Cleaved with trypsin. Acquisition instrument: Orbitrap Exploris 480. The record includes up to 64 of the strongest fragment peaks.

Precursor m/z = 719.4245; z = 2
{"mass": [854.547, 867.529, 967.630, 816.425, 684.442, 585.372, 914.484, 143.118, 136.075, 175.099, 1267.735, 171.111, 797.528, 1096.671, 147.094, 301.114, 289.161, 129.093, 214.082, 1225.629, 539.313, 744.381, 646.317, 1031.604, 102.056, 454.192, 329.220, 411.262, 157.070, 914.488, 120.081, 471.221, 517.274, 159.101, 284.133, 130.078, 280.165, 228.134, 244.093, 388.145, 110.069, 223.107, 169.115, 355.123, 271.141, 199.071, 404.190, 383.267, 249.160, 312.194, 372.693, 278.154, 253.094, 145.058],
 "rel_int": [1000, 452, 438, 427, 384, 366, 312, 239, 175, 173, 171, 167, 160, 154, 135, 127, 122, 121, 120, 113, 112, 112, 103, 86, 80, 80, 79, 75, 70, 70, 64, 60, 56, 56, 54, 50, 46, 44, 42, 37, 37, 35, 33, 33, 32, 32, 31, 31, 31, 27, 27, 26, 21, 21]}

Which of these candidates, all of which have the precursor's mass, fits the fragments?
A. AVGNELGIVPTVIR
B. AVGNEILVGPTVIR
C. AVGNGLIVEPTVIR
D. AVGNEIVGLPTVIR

(A)

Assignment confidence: secure
What each peak is:
585.372,y5
684.442,y6
797.528,y7
854.547,y8
967.630,y9
1096.671,y10
1267.735,y12
171.111,b2
228.134,b3
471.221,b5
454.192,b5-17
143.118,a2
244.093,NE internal
271.141,VGN internal
301.114,GNE internal
383.267,LGIV internal
411.262,IVPT internal
102.056,E immonium